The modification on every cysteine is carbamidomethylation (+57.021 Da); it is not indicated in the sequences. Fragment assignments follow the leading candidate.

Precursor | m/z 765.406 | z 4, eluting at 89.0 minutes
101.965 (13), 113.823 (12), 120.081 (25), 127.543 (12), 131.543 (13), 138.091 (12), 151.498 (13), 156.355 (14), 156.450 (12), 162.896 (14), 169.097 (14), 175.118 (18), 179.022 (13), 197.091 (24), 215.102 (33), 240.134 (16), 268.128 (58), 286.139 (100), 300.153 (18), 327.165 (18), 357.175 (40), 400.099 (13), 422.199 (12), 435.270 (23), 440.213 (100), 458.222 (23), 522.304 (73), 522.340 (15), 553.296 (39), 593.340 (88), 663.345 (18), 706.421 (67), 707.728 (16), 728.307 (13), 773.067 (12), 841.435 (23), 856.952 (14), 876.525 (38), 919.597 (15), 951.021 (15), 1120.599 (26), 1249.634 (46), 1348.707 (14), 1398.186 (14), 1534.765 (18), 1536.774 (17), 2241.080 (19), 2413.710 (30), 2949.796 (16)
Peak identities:
y1 +R: 175.118
y3 +LF: 435.270
y4 +S: 522.304
y5 +A: 593.340
y6 +L: 706.421
y8 +GL: 876.525
y10 +DE: 1120.599
y11 +E: 1249.634
y12 +V: 1348.707
y14 +GE: 1534.765
b2 +(ac)-AT: 215.102
b3 +A: 286.139
b4 +A: 357.175
b5 +T: 458.222
b2-H2O: 197.091
b3-H2O: 268.128
b5-H2O: 440.213
b6-H2O: 553.296
int(LGE): 300.153
Imm-F: 120.081
Interpretation: (ac)-ATAATIPSVATATAAALGEVEDEGLLASLFR
How sure: strong, 90%
Molecular formula: C134H220N34O47; Bond coverage: 14 of 30; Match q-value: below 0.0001; Protein: Conserved oligomeric Golgi complex subunit 8 (COG8, Q96MW5)

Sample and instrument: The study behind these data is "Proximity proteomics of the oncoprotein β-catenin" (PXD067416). This one is from Homo sapiens. Sample conditions: strain: HEK293T; material: cells, streptavidin pull-down of biotinylated proteins; treatment: biotin; dose: 500 µM biotin; time: 3 h biotin labelling; medium: DMEM with 10% fetal bovine serum. The proteins were cleaved with trypsin. Measured on LTQ Orbitrap Velos (HCD).